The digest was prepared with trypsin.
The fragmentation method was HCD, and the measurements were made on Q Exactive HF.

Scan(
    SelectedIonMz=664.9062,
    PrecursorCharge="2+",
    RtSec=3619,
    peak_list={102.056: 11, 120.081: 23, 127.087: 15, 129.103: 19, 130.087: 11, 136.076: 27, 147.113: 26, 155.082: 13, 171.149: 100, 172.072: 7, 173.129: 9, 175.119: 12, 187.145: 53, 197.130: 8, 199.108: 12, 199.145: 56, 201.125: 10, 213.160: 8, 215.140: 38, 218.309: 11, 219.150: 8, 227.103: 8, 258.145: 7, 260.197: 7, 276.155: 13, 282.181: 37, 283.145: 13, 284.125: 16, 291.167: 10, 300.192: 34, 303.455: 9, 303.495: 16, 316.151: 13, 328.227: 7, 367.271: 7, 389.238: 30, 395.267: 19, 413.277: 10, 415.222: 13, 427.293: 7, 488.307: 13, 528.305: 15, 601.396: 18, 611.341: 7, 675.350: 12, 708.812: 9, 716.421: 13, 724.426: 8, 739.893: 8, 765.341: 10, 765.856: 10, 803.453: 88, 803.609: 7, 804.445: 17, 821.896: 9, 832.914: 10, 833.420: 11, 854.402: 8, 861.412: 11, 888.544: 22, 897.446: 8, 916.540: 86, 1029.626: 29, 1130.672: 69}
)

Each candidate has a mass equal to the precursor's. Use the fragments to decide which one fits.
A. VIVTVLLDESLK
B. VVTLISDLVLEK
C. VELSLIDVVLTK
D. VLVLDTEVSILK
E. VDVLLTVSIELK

Pick B, VVTLISDLVLEK.

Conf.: confident
Peak annotations:
ion	m/z
imm(E)	102.056
y1-H2O	129.103
y1-NH3	130.087
y1	147.113
a2	171.149
int. VT-CO	173.129
int. TL-CO	187.145
int. TL-H2O	197.130
b2	199.145
int. VT	201.125
int. LV	213.160
int. TL	215.140
y2-H2O	258.145
y2	276.155
b3-H2O	282.181
b3	300.192
int. ISD	316.151
y3	389.238
b4-H2O	395.267
b4	413.277
int. SDLV	415.222
int. VTLI	427.293
y4	488.307
y5	601.396
y6	716.421
y7	803.453
y8	916.540
y9	1029.626
y10	1130.672